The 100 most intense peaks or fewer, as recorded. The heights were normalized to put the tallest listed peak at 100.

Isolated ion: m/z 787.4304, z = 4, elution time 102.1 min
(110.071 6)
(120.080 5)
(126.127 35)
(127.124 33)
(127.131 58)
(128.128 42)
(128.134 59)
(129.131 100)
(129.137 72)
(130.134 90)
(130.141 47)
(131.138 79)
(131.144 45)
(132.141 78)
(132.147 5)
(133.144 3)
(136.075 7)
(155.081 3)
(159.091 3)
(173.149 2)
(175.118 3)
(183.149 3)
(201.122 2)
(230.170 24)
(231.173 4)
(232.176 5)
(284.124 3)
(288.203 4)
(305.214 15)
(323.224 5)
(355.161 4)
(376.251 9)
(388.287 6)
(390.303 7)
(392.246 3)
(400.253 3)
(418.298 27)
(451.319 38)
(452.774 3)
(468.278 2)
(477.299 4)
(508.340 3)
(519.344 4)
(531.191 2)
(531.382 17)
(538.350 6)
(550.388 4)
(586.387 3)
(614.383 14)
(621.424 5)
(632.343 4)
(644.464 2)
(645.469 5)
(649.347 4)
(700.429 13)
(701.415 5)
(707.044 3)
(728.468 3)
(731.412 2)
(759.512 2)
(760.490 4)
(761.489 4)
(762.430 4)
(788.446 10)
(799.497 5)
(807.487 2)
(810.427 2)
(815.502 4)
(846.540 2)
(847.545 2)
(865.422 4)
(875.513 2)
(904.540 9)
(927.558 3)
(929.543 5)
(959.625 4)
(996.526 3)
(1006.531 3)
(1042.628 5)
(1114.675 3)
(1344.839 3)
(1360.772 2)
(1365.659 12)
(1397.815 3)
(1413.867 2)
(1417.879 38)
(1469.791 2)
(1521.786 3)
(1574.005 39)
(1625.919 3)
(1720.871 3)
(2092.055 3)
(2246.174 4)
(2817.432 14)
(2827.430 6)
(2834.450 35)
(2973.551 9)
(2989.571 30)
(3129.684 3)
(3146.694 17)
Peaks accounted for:
mz,ion
451.32,y1+ +K[+304.2071]
614.38,y2+ +Y
701.42,y3+ +S
1521.79,y10+
392.25,b1+ +[+304.2071]-S
477.30,b3++ +K[+304.2071]E
1397.82,b7+
1625.92,b9+ +ID
2246.17,b14+
3146.69,p+
136.08,imm Y
305.21,intact tag
126.13,tag reporter
127.12,tag reporter
127.13,tag reporter
128.13,tag reporter
128.13,tag reporter
129.13,tag reporter
129.14,tag reporter
130.13,tag reporter
130.14,tag reporter
131.14,tag reporter
131.14,tag reporter
132.14,tag reporter
132.15,tag reporter
133.14,tag reporter
ID: [+304.2071]-SK[+304.2071]ELTTEIDNNIEQISSYK[+304.2071] plus a sodium ion in place of a proton (+21.982 Da), site not determined
Est. probability: 40%
Alternative assignments: none found

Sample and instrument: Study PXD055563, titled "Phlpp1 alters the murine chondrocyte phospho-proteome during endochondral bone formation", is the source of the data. The sample was prepared from Mus musculus. The sample: material: chondrocytes; extract: total protein (unenriched); fraction: 03. Cleavage enzyme: trypsin. Spectra were acquired on Orbitrap Fusion Lumos.